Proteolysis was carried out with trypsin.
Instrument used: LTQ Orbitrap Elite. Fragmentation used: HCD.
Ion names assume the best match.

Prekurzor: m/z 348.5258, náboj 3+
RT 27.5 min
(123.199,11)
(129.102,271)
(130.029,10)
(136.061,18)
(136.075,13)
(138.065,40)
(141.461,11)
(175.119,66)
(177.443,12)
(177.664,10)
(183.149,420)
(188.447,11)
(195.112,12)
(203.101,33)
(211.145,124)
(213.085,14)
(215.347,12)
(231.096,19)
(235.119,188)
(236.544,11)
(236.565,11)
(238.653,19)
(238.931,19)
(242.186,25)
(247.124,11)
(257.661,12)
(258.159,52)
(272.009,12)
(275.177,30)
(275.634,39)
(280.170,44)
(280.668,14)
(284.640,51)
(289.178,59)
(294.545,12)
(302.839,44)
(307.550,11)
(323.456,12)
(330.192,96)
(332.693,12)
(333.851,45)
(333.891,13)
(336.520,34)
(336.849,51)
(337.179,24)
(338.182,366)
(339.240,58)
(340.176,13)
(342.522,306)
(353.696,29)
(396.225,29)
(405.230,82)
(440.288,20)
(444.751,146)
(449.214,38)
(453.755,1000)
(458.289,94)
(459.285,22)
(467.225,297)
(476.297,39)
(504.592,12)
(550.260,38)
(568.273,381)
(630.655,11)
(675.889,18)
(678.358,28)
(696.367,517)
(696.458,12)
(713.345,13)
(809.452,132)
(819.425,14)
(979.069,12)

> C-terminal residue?
The residue is arginine (R).

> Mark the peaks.
y(1) = 175.12 | y(2) = 338.18 | y(3) = 467.23 | y(4) = 568.27 | y(4)^2 = 284.64 | y(5) = 696.37 | y(6) = 809.45 | y(6)^2 = 405.23 | y(7)^2 = 453.76 | y(7)^3 = 302.84 | b(2) = 235.12 | b(4) = 476.30 | b(4)^2 = 238.65 | b(5)^2 = 289.18 | b(6)^2 = 353.70 | y(3)-H2O = 449.21 | y(4)-H2O = 550.26 | y(4)-H2O^2 = 275.63 | y(5)-H2O = 678.36 | y(5)-NH3^2 = 340.18 | y(6)-H2O^2 = 396.23 | y(7)-H2O^2 = 444.75 | b(3)-H2O = 330.19 | b(4)-H2O = 458.29 | b(5)-H2O^2 = 280.17 | p-H2O^3 = 342.52 | int(PI-CO) = 183.15 | int(TE-CO) = 203.10 | int(PI) = 211.15 | int(TE-H2O) = 213.09 | int(TE) = 231.10 | int(IK) = 242.19 | int(PIK) = 339.24 | int(PIKT) = 440.29 | Y immonium = 136.08

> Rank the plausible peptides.
HPIKTEYR [99%]